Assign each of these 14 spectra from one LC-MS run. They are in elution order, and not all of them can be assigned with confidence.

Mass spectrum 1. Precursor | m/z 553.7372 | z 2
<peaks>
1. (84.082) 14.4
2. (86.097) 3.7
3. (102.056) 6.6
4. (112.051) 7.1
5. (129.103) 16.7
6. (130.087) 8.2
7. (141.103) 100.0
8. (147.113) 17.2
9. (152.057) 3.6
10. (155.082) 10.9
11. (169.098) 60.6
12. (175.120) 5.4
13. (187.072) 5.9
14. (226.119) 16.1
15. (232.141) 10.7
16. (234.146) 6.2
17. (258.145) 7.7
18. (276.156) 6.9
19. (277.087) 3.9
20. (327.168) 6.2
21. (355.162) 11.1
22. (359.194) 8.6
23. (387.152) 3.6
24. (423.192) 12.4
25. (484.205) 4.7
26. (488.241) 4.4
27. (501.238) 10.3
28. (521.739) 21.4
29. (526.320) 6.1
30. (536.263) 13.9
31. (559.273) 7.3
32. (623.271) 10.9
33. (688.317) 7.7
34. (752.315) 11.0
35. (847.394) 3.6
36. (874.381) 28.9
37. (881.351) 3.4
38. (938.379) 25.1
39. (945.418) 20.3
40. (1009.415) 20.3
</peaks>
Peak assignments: 141.103 (a_2), 169.098 (b_2), 874.381 (y_8-CH4SO), 938.379 (y_8), 521.739 (precursor-CH4SO++), 945.418 (y_9-CH4SO), 1009.415 (y_9), 147.113 (y_1), 129.103 (y_1-H2O), 226.119 (b_3), 84.082 (K-NH3 immonium), 423.192 (y_3), 355.162 (b_4), 752.315 (y_6), 623.271 (y_5), 359.194 (y_3-CH4SO), 130.087 (y_1-NH3), 688.317 (y_6-CH4SO), 258.145 (y_2-H2O), 559.273 (y_5-CH4SO), 276.156 (y_2), 102.056 (E immonium), 327.168 (a_4), 187.072 (internal GE), 484.205 (b_5), 277.087 (internal EM[+15.9949]), 387.152 (internal AGEE), 881.351 (y_7)
Candidate: PAGEEAEM[+15.9949]EK
How sure: secure
Precursor mass error: +0.1 ppm | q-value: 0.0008 | Observed mass: 1105.460 Da

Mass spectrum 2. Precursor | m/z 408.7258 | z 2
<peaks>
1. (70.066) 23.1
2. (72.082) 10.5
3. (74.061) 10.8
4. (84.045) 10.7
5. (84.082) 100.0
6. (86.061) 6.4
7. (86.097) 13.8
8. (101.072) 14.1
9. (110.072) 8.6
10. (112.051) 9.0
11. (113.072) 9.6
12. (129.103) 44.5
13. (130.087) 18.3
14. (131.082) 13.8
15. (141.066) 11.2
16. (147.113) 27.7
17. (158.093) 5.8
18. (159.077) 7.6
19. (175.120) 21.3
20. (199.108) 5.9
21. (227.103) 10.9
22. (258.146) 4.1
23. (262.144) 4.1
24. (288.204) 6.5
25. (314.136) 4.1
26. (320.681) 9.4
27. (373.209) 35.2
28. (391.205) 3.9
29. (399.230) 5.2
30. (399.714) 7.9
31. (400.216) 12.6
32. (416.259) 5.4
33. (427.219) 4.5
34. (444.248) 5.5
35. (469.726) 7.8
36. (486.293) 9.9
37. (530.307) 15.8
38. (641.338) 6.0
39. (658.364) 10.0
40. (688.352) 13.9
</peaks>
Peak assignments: 84.082 (K-NH3 immonium), 129.103 (y_1-H2O), 373.209 (y_3), 147.113 (y_1), 70.066 (P immonium), 130.087 (y_1-NH3), 688.352 (y_6), 86.097 (L/I immonium), 400.216 (precursor-NH3++), 84.045 (E-H2O immonium), 486.293 (y_4), 199.108 (b_2-NH3), 444.248 (b_4), 427.219 (b_4-NH3), 258.146 (y_2-H2O), 314.136 (b_3-NH3)
Candidate: KSDIPEK
How sure: secure
Precursor mass error: -2.2 ppm | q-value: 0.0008 | Observed mass: 815.437 Da

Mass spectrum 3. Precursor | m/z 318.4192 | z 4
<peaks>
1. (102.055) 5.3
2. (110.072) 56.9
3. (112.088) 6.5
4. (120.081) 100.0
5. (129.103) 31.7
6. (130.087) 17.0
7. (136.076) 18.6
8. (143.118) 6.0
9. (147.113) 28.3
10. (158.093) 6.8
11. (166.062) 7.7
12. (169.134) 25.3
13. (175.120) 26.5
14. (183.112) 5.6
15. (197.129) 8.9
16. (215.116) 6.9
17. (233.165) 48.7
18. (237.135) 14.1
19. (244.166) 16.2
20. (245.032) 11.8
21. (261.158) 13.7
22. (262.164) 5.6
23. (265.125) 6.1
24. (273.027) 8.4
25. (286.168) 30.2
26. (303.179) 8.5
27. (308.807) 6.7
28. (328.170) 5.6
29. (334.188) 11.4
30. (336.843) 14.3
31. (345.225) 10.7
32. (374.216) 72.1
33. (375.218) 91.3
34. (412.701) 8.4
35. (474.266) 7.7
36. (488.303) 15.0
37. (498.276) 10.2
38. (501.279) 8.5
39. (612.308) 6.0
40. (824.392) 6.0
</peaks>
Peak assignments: 110.072 (H immonium), 129.103 (y_1-H2O), 147.113 (y_1), 130.087 (y_1-NH3), 261.158 (y_2), 412.701 (y_7++), 824.392 (y_7), 612.308 (y_5)
Candidate: IPVHPN[+0.9840]DHVNK
How sure: favoured
Observed mass: 1269.648 Da

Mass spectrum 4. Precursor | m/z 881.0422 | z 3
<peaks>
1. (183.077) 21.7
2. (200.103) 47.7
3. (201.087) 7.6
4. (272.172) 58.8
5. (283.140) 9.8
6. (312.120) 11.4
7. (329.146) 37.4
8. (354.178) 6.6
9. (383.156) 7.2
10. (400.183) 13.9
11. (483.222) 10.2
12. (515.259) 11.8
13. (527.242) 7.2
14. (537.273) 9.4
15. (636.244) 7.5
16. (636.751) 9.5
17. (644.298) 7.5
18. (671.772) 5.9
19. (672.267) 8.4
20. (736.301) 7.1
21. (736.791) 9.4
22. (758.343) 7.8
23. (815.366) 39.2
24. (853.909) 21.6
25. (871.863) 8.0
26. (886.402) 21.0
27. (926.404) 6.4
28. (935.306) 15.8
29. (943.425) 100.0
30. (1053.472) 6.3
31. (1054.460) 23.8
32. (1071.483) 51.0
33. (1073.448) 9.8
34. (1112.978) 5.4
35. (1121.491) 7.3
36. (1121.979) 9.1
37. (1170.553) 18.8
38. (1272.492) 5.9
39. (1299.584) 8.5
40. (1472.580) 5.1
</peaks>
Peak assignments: 943.425 (y_9), 272.172 (y_2), 1071.483 (y_10), 200.103 (b_2), 815.366 (y_7), 329.146 (b_3), 1054.460 (y_10-NH3), 183.077 (b_2-NH3), 853.909 (y_17++), 886.402 (y_8), 1170.553 (y_11), 935.306 (b_9), 400.183 (b_4), 515.259 (y_4), 312.120 (b_3-NH3), 283.140 (internal PGQ), 1299.584 (y_12), 758.343 (y_6), 201.087 (internal EA), 644.298 (y_5), 383.156 (b_4-NH3), 527.242 (y_10-H2O++), 354.178 (internal APGQ), 926.404 (y_9-NH3), 1053.472 (y_10-H2O)
Candidate: AQEAPGQAEPPAAAEVQGAGNENEPR plus an iron(III) ion in place of three protons (+52.911 Da), site not determined
How sure: probable
Observed mass: 2640.105 Da

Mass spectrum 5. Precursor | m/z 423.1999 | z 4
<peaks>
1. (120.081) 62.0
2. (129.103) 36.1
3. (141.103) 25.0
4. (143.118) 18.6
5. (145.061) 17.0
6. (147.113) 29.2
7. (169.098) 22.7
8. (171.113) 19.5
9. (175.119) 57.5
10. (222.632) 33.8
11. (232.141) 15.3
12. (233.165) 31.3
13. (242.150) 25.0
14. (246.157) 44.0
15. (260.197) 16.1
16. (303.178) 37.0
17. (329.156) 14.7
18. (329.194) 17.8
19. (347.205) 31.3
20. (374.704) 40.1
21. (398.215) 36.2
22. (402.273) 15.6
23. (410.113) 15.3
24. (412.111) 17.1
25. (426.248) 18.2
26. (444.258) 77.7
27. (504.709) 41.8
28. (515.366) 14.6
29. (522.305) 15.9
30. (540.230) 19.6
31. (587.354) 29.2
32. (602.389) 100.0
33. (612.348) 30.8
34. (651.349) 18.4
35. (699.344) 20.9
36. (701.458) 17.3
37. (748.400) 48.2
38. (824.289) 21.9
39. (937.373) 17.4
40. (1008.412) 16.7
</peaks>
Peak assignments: 444.258 (y_4), 175.119 (y_1), 246.157 (y_2), 222.632 (y_4++), 347.205 (y_3), 612.348 (y_6), 242.150 (internal GLA), 426.248 (y_4-H2O), 329.194 (y_3-H2O)
Candidate: INQEEVGLAAPAPTAR with an iron(III) ion in place of three protons (+52.911 Da); the site is not settled
How sure: uncertain
Observed mass: 1688.770 Da

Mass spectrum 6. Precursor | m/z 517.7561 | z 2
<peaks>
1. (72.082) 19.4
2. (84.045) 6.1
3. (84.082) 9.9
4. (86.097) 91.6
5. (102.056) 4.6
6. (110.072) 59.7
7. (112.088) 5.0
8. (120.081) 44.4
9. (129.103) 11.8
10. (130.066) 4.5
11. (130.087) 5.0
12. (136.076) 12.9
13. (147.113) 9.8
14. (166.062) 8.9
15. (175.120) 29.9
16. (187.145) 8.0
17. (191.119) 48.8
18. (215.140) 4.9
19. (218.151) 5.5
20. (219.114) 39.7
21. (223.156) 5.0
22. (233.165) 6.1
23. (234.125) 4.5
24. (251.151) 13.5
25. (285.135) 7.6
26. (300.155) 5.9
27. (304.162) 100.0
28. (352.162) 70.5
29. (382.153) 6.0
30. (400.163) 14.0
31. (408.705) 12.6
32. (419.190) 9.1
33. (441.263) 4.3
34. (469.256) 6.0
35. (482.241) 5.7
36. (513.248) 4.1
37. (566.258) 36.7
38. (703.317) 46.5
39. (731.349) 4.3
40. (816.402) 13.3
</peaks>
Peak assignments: 304.162 (y_2), 86.097 (L/I immonium), 352.162 (y_5++), 110.072 (H immonium), 191.119 (a_2), 703.317 (y_5), 120.081 (F immonium), 219.114 (b_2), 566.258 (y_4), 175.120 (y_1), 400.163 (internal HFD), 251.151 (internal IH), 816.402 (y_6), 408.705 (y_6++), 419.190 (y_3), 285.135 (internal HF), 84.045 (E-H2O immonium), 469.256 (b_4), 482.241 (y_7++), 112.088 (R-NH3 immonium), 223.156 (internal IH-CO), 102.056 (E immonium), 731.349 (b_6), 441.263 (a_4), 513.248 (internal IHFD)
Candidate: AFIHFDER
How sure: secure
Precursor mass error: -0.5 ppm | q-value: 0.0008 | Observed mass: 1033.498 Da

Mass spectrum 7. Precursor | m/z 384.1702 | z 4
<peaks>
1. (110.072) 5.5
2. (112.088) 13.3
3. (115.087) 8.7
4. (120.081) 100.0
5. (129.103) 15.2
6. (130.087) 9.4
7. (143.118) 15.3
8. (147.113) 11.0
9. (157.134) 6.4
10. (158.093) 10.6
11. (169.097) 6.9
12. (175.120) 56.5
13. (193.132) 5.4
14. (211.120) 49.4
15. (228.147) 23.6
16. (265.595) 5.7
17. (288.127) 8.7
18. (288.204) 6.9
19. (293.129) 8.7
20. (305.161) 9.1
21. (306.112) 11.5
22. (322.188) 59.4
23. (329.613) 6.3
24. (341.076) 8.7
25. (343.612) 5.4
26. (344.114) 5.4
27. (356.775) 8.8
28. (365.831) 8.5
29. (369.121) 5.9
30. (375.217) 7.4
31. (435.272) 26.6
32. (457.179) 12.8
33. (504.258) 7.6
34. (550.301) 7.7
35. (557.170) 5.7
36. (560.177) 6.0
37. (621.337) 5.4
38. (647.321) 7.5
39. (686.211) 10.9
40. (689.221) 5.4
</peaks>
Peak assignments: 120.081 (F immonium), 322.188 (y_2), 175.120 (y_1), 211.120 (b_2-NH3), 435.272 (y_3), 228.147 (b_2), 112.088 (R-NH3 immonium), 457.179 (b_7++), 686.211 (b_5), 158.093 (y_1-NH3), 305.161 (y_2-NH3), 550.301 (y_4), 504.258 (b_4), 375.217 (b_3), 343.612 (b_5++), 621.337 (y_5)
Candidate: ARFEELNADLFR with an iron(III) ion in place of three protons (+52.911 Da); the site is not settled
How sure: probable
Observed mass: 1532.652 Da

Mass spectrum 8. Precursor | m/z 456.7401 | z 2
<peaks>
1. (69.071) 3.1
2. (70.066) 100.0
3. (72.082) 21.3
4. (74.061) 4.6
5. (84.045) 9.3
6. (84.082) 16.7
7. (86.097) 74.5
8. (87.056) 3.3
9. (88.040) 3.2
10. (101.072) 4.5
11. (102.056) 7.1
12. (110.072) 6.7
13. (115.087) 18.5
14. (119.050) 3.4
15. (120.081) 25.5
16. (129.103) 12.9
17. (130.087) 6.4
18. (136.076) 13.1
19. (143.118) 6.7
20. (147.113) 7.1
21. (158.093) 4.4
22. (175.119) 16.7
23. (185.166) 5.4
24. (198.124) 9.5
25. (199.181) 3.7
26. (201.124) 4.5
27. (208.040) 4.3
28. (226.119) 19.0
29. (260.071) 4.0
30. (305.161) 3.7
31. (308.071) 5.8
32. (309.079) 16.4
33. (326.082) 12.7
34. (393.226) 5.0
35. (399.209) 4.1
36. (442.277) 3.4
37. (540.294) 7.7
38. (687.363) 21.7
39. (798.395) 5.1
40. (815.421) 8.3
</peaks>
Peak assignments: 70.066 (P immonium), 120.081 (F immonium), 687.363 (y_5), 226.119 (b_2), 175.119 (y_1), 198.124 (a_2), 84.045 (Q-NH3 immonium), 815.421 (y_6), 540.294 (y_4), 798.395 (y_6-NH3), 393.226 (y_3), 101.072 (Q immonium), 158.093 (y_1-NH3), 305.161 (y_2-NH3)
Candidate: PQFFAFR
How sure: secure
Precursor mass error: +0.3 ppm | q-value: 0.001 | Observed mass: 911.466 Da

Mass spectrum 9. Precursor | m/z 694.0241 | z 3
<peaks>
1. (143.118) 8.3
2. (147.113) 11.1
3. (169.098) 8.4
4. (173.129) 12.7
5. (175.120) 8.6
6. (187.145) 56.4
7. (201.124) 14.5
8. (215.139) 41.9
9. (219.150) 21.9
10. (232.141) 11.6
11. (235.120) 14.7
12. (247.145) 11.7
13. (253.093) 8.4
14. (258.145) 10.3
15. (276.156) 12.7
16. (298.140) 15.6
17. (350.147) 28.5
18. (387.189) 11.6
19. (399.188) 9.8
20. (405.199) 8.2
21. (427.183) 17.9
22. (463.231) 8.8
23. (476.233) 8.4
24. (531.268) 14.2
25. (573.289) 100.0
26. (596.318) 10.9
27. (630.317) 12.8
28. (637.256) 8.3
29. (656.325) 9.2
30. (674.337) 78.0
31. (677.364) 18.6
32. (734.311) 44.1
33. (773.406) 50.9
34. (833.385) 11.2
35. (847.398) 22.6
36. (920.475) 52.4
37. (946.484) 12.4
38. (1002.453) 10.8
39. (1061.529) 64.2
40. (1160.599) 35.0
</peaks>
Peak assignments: 573.289 (y_5), 674.337 (y_6), 1061.529 (b_10), 187.145 (a_2), 920.475 (y_8), 773.406 (y_7), 215.139 (b_2), 1160.599 (b_11), 350.147 (internal PHD), 219.150 (internal VF-CO), 677.364 (b_6), 427.183 (internal PAEE), 298.140 (internal PAE), 235.120 (internal PH), 201.124 (internal VT), 531.268 (b_10++), 276.156 (y_2), 173.129 (internal VT-CO), 247.145 (internal VF), 387.189 (y_3-H2O), 147.113 (y_1), 258.145 (y_2-H2O), 399.188 (internal TPAE), 656.325 (y_6-H2O), 463.231 (internal LPHD), 476.233 (y_4), 253.093 (internal HD), 169.098 (internal PA), 405.199 (y_3)
Candidate: TLLPHDPTADVFVTPAEEK
How sure: secure
Precursor mass error: -0.9 ppm | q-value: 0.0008 | Observed mass: 2079.050 Da

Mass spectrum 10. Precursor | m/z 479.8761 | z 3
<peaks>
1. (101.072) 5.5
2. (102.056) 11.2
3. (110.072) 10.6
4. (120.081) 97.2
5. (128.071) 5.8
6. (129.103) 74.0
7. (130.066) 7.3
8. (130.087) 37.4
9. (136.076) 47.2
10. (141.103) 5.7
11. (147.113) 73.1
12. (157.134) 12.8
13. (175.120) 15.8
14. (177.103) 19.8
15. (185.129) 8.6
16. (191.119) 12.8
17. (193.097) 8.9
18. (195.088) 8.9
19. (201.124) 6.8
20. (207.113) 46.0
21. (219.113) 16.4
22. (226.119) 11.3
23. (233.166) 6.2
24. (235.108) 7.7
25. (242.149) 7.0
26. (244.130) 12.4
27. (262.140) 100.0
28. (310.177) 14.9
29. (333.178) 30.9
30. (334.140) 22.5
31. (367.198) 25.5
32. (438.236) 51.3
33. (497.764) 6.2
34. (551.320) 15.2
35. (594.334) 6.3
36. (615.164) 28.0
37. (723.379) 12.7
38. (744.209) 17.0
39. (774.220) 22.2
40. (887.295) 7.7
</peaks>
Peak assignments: 120.081 (F immonium), 129.103 (y_1-H2O), 147.113 (y_1), 438.236 (y_4), 136.076 (Y immonium), 130.087 (y_1-NH3), 367.198 (y_3), 774.220 (b_6), 551.320 (y_5), 310.177 (y_2), 157.134 (internal LA-CO), 102.056 (E immonium), 185.129 (internal LA), 887.295 (b_7), 242.149 (internal LAG), 233.166 (a_2)
Candidate: IFDSEEILAGYK and an iron(III) ion in place of three protons (+52.911 Da), position not fixed by the fragments
How sure: probable
Observed mass: 1436.606 Da

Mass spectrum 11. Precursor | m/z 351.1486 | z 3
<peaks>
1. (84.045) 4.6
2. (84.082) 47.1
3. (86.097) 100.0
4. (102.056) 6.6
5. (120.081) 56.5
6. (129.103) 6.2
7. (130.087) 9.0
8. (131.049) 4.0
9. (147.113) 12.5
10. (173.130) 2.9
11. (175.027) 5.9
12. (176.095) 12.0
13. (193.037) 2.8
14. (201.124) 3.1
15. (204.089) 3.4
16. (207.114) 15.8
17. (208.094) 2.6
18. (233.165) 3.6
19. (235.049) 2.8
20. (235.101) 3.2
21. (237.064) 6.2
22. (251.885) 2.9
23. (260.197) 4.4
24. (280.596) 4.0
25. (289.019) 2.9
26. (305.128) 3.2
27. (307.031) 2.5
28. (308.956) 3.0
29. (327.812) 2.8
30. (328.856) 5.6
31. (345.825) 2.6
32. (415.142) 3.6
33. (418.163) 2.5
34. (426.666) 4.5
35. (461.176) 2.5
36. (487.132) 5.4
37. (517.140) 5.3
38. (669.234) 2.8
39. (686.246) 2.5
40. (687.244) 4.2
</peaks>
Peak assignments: 86.097 (L/I immonium), 120.081 (F immonium), 84.082 (K-NH3 immonium), 147.113 (y_1), 130.087 (y_1-NH3), 102.056 (E immonium), 129.103 (y_1-H2O), 84.045 (E-H2O immonium), 260.197 (y_2), 201.124 (b_2), 173.130 (a_2), 686.246 (y_5-H2O)
Candidate: ISFDEFIK with an iron(III) ion in place of three protons (+52.911 Da) (unlocalised)
How sure: outside chance
Observed mass: 1050.424 Da

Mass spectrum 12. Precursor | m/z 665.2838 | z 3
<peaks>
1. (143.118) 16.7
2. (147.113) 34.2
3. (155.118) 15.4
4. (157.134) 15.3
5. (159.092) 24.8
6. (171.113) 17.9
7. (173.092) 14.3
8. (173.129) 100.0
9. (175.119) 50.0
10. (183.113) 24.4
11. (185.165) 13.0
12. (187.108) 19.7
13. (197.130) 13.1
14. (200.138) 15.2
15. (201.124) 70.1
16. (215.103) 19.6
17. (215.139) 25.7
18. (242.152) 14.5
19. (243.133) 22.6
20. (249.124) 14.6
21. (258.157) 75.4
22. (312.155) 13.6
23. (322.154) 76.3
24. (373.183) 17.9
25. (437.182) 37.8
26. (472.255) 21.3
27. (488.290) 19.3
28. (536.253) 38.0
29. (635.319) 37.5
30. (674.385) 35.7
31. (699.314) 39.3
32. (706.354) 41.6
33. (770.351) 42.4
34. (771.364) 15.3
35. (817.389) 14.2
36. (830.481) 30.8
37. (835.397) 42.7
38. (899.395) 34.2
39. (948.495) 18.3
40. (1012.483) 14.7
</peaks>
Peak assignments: 173.129 (a_2), 322.154 (y_2), 258.157 (y_2-CH4SO), 201.124 (b_2), 175.119 (y_1), 835.397 (y_7-CH4SO), 770.351 (y_6), 706.354 (y_12++), 699.314 (y_5), 536.253 (y_4), 437.182 (y_3), 635.319 (y_5-CH4SO), 899.395 (y_7), 215.139 (internal IE-CO), 183.113 (b_2-H2O), 243.133 (internal IE), 472.255 (y_4-CH4SO), 187.108 (internal VD-CO), 215.103 (internal VD), 373.183 (y_3-CH4SO), 1012.483 (y_8), 312.155 (b_3-H2O)
Candidate: LSEEASQALIEAYVDM[+15.9949]R, carrying an iron(III) ion in place of three protons (+52.911 Da) at an undetermined site
How sure: probable
Observed mass: 1992.830 Da

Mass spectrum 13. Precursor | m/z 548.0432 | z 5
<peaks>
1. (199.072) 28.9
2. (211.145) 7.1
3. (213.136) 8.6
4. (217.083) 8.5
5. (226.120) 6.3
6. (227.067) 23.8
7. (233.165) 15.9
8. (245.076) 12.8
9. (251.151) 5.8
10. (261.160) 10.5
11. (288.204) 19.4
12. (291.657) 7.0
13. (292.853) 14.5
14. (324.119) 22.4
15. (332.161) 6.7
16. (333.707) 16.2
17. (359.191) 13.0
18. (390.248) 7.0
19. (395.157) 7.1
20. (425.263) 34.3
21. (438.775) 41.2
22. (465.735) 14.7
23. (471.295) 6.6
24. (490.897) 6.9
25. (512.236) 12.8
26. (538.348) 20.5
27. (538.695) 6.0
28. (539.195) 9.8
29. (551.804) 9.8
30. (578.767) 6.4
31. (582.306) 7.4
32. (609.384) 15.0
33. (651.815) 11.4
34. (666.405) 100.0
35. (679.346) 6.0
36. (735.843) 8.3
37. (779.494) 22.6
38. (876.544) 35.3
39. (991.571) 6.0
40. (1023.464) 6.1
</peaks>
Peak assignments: 666.405 (y_6), 438.775 (y_8++), 876.544 (y_8), 425.263 (y_3), 227.067 (b_2-H2O), 779.494 (y_7), 324.119 (b_3-H2O), 538.348 (y_4), 288.204 (y_2), 333.707 (y_6++), 609.384 (y_5), 292.853 (y_8+++), 245.076 (b_2), 551.804 (y_10-H2O++), 213.136 (y_3++), 217.083 (a_2), 582.306 (internal PAYLH), 211.145 (internal PL), 395.157 (b_4-H2O), 390.248 (y_7++), 332.161 (internal PAY), 226.120 (internal PAG), 991.571 (y_9), 251.151 (internal LH)
Candidate: EDPAYLHYYDPAGAEDPLGAIHLR with an iron(III) ion in place of three protons (+52.911 Da); the site is not settled
How sure: uncertain
Observed mass: 2735.180 Da

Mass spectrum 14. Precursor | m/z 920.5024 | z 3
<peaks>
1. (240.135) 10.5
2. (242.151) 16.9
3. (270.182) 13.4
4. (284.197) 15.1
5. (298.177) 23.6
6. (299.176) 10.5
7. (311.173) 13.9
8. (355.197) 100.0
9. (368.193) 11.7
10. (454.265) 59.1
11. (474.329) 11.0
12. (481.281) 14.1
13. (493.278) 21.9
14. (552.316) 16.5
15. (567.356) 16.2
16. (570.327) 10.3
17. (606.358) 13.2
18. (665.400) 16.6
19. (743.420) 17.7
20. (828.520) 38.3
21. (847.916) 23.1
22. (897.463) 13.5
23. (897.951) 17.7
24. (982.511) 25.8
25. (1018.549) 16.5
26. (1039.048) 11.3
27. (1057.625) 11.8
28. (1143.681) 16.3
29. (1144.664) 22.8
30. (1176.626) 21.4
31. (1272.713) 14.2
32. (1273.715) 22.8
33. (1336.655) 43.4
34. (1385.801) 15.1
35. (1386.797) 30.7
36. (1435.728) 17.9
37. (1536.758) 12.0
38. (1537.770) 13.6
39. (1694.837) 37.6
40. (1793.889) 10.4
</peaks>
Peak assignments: 1336.655 (y_11), 1694.837 (y_15), 982.511 (y_18++), 847.916 (y_15++), 493.278 (y_4), 1176.626 (y_10), 1435.728 (y_12), 743.420 (y_6), 242.151 (b_3), 665.400 (b_8-H2O), 552.316 (b_7-H2O), 1018.549 (y_8), 284.197 (internal LLG), 481.281 (b_6-H2O), 1537.770 (y_13 M+1), 897.463 (y_16++), 270.182 (internal GLV), 606.358 (y_5), 1536.758 (y_13), 368.193 (b_5-H2O), 1039.048 (y_19++), 299.176 (b_4), 1793.889 (y_16), 570.327 (b_7)
Candidate: GALGSIALLGLVGTTVC[+57.0215]SAFQHLGW[+3.9949]VK
How sure: probable
Precursor mass error: +0.5 ppm | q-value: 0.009 | Observed mass: 2758.485 Da

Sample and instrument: Derived from Homo sapiens. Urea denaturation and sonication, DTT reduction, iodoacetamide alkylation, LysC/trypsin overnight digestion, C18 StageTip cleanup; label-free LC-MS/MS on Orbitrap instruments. The sample: time: 3 h; method: label-free. Peptides were generated by digestion with trypsin. Fragmentation | HCD.